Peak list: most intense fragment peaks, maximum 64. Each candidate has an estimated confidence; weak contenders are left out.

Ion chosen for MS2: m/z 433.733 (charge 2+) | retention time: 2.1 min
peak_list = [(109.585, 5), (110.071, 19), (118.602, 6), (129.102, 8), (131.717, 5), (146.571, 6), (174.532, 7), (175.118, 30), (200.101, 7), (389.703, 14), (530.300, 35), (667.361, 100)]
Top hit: AQHQLNR [85%]
Molecular formula: C35H59N15O11 | Calculated monoisotopic mass: 865.4518 Da | Measured neutral mass: 865.451 Da | Order not fixed by the main ion series: A1-Q2, Q4-N6
Peak identities: {"175.118": "y1", "530.300": "y4", "667.361": "y5", "200.101": "b2", "389.703": "y6-NH3 2+", "110.071": "immonium H"}

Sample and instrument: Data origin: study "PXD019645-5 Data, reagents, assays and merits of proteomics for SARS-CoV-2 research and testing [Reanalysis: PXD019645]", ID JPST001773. Proteins were subjected to digestion with trypsin. Recorded on Orbitrap Fusion Lumos.